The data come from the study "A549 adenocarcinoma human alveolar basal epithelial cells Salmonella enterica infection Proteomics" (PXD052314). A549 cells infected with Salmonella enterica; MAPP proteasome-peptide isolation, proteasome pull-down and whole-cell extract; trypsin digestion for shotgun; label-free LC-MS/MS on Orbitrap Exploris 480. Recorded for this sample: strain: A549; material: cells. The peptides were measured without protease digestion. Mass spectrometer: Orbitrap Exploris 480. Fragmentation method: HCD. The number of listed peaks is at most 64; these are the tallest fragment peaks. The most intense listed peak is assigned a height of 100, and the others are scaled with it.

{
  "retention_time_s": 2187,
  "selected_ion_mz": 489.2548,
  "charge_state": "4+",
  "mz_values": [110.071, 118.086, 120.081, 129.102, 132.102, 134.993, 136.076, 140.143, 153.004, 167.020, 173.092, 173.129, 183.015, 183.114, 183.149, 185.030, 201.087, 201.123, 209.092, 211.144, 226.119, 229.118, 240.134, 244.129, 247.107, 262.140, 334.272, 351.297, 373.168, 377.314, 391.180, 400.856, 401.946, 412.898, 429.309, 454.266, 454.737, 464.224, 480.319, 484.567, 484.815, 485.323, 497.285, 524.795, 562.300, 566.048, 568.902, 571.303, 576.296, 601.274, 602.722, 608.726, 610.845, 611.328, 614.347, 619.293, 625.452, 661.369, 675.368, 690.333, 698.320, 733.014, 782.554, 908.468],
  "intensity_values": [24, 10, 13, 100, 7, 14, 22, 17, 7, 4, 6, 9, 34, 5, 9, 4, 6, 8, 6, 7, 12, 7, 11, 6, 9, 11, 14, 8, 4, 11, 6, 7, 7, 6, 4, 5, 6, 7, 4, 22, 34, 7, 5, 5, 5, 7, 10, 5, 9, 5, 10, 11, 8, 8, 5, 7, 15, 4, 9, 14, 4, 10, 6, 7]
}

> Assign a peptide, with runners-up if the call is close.
  DKPLLEKSHCIAEVEKD, probability 98%

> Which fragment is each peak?
110.071	immonium H
226.119	b2-H2O+
244.129	b2+
262.140	y2+
373.168	y3-H2O+
391.180	y3+
454.266	b4+
524.795	b9++
576.296	b10++
619.293	y5+
690.333	y6+

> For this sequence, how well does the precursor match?
Theoretical m/z = 489.2542, thus error = +1.2 ppm.

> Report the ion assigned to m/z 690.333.
You are looking at y6+ at m/z 690.333, which corresponds to the last 6 residues (AEVEKD), charge 1+.

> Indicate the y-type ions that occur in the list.
y2, y3, y5 and y6.